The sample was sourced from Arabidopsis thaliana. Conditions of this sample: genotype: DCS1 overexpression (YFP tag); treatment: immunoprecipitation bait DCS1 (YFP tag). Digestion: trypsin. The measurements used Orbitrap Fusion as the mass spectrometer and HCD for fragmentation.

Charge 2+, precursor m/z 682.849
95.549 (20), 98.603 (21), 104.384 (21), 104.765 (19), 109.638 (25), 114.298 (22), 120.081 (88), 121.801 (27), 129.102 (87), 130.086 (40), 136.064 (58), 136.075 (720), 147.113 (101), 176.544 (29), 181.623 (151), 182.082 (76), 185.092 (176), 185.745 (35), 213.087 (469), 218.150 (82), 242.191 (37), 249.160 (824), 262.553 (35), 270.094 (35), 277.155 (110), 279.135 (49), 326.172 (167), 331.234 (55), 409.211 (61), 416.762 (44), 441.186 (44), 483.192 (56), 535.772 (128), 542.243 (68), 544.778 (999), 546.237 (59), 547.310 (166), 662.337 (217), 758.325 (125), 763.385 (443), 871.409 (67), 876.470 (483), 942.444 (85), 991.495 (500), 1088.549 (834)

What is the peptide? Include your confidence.
1. YLPDLTDSELAK (confidence 0.99)

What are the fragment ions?
| m/z | ion |
|---|---|
| 147.113 | y_1 |
| 218.150 | y_2 |
| 331.234 | y_3 |
| 547.310 | y_5 |
| 662.337 | y_6 |
| 763.385 | y_7 |
| 876.470 | y_8 |
| 991.495 | y_9 |
| 1088.549 | y_10 |
| 544.778 | y_10 2+ |
| 277.155 | b_2 |
| 129.102 | y_1-H2O |
| 130.086 | y_1-NH3 |
| 535.772 | y_10-H2O 2+ |
| 249.160 | a_2 |
| 185.092 | internal-PD-CO |
| 213.087 | internal-PD |
| 326.172 | internal-LPD |
| 542.243 | internal-PDLTD |
| 136.075 | imm. Y |

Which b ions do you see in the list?
b2.